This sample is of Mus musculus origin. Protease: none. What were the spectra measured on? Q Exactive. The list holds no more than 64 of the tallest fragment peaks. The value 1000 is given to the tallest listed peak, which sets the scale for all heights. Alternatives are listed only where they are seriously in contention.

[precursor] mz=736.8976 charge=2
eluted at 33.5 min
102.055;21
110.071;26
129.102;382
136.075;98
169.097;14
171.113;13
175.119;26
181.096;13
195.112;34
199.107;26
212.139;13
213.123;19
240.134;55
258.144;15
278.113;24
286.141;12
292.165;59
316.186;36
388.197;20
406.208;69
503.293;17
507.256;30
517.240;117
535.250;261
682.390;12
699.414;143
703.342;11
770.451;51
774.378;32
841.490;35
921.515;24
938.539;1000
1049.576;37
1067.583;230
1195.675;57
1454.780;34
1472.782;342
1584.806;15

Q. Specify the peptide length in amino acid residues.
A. The peptide has 14 residues.

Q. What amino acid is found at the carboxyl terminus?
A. Arginine, R.

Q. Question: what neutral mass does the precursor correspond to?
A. 1471.781 Da, where the mass equals 2 times (m/z − 1.00728).

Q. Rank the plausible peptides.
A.
1. GGYKEPAAPVSIQR - 99%

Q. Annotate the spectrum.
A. 102.055 [E immonium] | 136.075 [Y immonium] | 169.097 [internal PA] | 175.119 [y(1)] | 240.134 [internal PAA] | 258.144 [internal KE] | 278.113 [b(3)] | 292.165 [internal YK] | 388.197 [b(4)-H2O] | 406.208 [b(4)] | 503.293 [y(4)] | 507.256 [a(5)] | 517.240 [b(5)-H2O] | 535.250 [b(5)] | 682.390 [y(6)-NH3] | 699.414 [y(6)] | 703.342 [b(7)] | 770.451 [y(7)] | 774.378 [b(8)] | 841.490 [y(8)] | 921.515 [y(9)-NH3] | 938.539 [y(9)] | 1049.576 [y(10)-H2O] | 1067.583 [y(10)] | 1195.675 [y(11)] | 1472.782 [precursor]